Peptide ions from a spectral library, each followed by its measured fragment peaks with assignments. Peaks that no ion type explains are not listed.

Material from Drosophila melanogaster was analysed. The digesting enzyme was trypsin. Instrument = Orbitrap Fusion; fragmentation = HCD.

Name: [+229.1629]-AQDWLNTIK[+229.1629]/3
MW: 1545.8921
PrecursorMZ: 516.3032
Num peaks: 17
159.091 100 immonium W
230.170 12 intact tag
273.212 1 a1
301.207 3 b1
376.275 30 y1
429.265 5 b2
489.359 13 y2
544.292 46 b3
590.406 9 y3
686.438 5 y4-18
687.421 5 y4-17
702.375 5 a4
704.449 10 y4
730.371 21 b4
815.461 2 a5
843.455 5 b5
957.496 3 b6
Conf.: confident, 99%

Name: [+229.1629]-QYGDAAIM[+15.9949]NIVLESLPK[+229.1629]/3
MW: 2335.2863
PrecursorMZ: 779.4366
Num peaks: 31
185.164 3 int. IV-28
200.139 5 int. NI-28
213.159 3 int. IV
228.134 2 int. NI
230.170 16 intact tag
234.090 2 int. M[+15.9949]N-28
243.133 2 int. LE
261.126 2 int. IM[+15.9949]
262.085 16 int. M[+15.9949]N
358.228 3 b1
375.168 10 int. IM[+15.9949]N
376.275 15 y1
473.327 100 y2
521.291 2 b2
586.411 6 y3
673.443 11 y4
693.339 13 b4
764.376 20 b5
784.474 2 y5-18
802.485 10 y5
807.418 4 a6
835.413 59 b6
915.569 10 y6
920.500 3 a7
948.496 38 b7
1014.636 7 y7
1031.534 2 b8-64
1095.531 6 b8
1145.578 2 b9-64
1209.574 8 b9
1322.657 1 b10
Conf.: confident, 99%